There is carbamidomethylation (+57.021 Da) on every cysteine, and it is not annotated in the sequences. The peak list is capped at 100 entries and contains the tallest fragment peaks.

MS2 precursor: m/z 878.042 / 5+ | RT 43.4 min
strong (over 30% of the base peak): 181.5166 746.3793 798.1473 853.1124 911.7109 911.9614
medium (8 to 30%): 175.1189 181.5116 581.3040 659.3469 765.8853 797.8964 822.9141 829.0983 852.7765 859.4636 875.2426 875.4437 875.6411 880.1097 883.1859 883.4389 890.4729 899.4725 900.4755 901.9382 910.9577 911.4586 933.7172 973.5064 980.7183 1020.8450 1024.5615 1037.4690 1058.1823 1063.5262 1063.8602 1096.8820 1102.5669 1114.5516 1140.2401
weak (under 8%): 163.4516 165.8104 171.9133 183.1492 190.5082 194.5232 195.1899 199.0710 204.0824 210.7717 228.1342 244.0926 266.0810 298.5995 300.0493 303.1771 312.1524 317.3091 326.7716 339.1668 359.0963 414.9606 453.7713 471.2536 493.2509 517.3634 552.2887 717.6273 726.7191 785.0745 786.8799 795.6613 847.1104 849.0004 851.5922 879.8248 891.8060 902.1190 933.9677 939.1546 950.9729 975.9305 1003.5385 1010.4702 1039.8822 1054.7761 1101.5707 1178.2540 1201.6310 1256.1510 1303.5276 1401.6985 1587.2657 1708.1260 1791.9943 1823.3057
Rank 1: IRESYIHPQFNADVM(ox)KPLTIEALMDQEVQNLSGGELQR, 0.60 / IRESYIHPQFNADVMKPLTIEALM(ox)DQEVQNLSGGELQR, 0.30
These differ only in where the modification sits.
Source protein: Uncharacterized protein (CHLRE_09g409350v5, A0A2K3DFI2)
Location: 450-487
Species: Chlamydomonas reinhardtii
Precursor neutral mass: 4385.174 Da
Identified fragments for the first candidate: 746.3793 y7 | 659.3469 y6 | 973.5064 y9 | 175.1189 y1 | 859.4636 y8 | 900.4755 b7 isotope | 899.4725 b7 | 303.1771 y2 | 786.8799 y14^2+ | 939.1546 y25^3+ | 1101.5707 y10

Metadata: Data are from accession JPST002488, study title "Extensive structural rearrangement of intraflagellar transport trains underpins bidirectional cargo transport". The sample was prepared from Chlamydomonas reinhardtii. The sample: strain: CC-4422 (dhc1b-3, mt+); genotype: dhc1b-3 temperature-sensitive dynein-2 heavy chain mutant; material: cilia; treatment: 34 °C for 10 hours, in situ DSSO cross-linking; medium: Tris-acetate-phosphate (TAP); extract: DSSO cross-linked peptides, size exclusion chromatography fraction; fraction: SEC B2. Digestion of the proteins employed trypsin. Spectra from Orbitrap Eclipse.